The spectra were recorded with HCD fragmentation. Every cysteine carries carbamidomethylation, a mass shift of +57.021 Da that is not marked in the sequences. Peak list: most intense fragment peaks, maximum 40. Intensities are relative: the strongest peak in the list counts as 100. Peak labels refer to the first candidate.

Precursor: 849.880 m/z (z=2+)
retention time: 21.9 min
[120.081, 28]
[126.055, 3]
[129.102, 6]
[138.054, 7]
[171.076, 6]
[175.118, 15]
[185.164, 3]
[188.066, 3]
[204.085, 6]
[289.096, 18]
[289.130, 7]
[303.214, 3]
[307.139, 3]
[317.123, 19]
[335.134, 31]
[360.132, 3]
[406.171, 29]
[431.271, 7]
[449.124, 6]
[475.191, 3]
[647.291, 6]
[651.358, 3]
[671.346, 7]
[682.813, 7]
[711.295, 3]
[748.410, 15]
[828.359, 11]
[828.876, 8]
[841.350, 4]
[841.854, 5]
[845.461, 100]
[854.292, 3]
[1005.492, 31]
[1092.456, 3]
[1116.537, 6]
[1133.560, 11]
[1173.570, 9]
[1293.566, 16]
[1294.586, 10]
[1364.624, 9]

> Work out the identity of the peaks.
175.118: y1+, 303.214: y2+, 431.271: y3+, 651.358: y5+, 748.410: y6+, 845.461: y7+, 1005.492: y8+, 1133.560: y9+, 1293.566: y10+, 647.291: y10++, 1364.624: y11+, 682.813: y11++, 188.066: b2+, 335.134: b3+, 406.171: b4+, 854.292: b7+, 1116.537: y9-NH3+, 317.123: b3-H2O+, 307.139: a3+, 289.096: internal CQ, 360.132: internal ACQ, 449.124: internal CQC, 671.346: internal PPGYQK, 120.081: Imm-F

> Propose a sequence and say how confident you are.
[+43.0058]-GSFACQCPPGYQKR [99%]